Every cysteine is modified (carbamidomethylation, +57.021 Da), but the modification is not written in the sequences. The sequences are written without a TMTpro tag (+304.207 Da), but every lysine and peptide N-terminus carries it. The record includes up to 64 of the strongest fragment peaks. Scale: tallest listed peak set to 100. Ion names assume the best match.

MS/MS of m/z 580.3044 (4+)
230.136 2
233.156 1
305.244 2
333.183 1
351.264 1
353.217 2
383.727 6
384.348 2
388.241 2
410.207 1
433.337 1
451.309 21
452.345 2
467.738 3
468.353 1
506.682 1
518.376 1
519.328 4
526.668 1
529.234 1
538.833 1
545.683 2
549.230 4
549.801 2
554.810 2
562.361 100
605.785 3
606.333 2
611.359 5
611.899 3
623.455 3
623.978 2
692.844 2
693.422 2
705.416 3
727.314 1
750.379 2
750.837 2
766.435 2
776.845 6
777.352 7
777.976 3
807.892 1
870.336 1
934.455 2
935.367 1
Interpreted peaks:
451.309,y(1) +K
766.435,y(3) +WE
383.727,y(3)^2
554.810,y(6)^2 +DQV
611.359,y(7)^2 +I
750.379,y(9)^2 +DY
519.328,b(2) +DV
705.416,b(3) +W
934.455,b(5) +ND
562.361,y(2)-18
Sequences that fit:
1. DVWNDYIDQVWEK (99%)
Modified residues: only the fixed ones; Elemental formula: C95[13C]14H158N20[15N]4O31; Calculated mass: 2317.1876 Da; Precursor error: +0.4 ppm; Cleavages seen: 8 of 12; Protein: GH64 domain-containing protein (KY5_7068c, A0A291QKP8); Organism: Streptomyces formicae; Measured neutral mass: 2317.188 Da; Order not shown by the fragments: D1-V2, D8-V10, W11-E12

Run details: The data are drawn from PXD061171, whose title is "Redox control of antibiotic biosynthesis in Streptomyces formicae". Source organism: Streptomyces formicae. Sample conditions: material: whole-cell biomass; medium: SFM agar; time: 5 days growth. Enzyme: trypsin. Note that the data were acquired on Orbitrap Eclipse with CID fragmentation.